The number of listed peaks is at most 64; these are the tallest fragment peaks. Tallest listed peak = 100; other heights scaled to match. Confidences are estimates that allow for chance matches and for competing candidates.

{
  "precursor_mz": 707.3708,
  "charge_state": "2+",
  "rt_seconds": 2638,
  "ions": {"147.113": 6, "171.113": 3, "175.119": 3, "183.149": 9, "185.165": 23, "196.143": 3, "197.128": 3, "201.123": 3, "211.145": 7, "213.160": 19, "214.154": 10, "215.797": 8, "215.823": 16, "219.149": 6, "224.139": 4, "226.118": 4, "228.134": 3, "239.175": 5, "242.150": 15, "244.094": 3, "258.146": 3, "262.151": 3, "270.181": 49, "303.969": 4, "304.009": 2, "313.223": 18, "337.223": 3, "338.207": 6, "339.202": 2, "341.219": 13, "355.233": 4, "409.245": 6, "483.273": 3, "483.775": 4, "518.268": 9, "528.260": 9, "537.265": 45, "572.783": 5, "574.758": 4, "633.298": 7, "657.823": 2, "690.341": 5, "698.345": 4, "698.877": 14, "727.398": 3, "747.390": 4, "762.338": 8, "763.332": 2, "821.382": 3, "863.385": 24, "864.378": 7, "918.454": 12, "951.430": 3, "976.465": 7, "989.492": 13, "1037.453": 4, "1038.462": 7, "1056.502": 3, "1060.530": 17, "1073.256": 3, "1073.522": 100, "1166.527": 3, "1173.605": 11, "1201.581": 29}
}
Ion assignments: {"y9": 1073.522, "b3": 270.181, "y9 2+": 537.265, "y11": 1201.581, "y7": 863.385, "a2": 185.165, "b2": 213.160, "a4": 313.223, "b4": 341.219, "y9-H2O 2+": 528.260, "int(PL-CO)": 183.149, "y4": 518.268, "y6": 762.338, "y8": 976.465, "int(PL)": 211.145, "y5": 633.298, "y10 2+": 572.783, "int(GAP)": 226.118, "y2": 262.151, "int(DQ)": 244.094, "int(LG)": 171.113, "y9-NH3": 1056.502, "y1": 175.119, "int(LGAP)": 339.202}
Plausible peptides: {"VLGAPLTEDQQSR": "99%"}
Mods: none
Formula: C59H100N18O22
Intensity explained: 63%
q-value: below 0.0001
Source protein: TRIO and F-actin binding protein (TRIOBP, F6RV75)
Residues: 293-305
Species: Bos taurus
Order not shown by the fragments: V1-L2
Apparently also in the isolation window: QLIAAGNTEELQK/2 at m/z 707.88, with y1 147.113, b2 242.150, b3 355.233, y6 747.390, y8 918.454, y9 989.492, y10 1060.530, y11 1173.605

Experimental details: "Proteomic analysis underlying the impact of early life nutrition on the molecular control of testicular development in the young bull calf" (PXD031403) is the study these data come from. Sample organism: Bos taurus. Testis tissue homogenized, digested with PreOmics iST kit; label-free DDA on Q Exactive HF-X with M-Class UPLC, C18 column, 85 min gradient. The sample: material: testes parenchyma. The peptides come from proteins digested with trypsin. Fragmentation mode: HCD.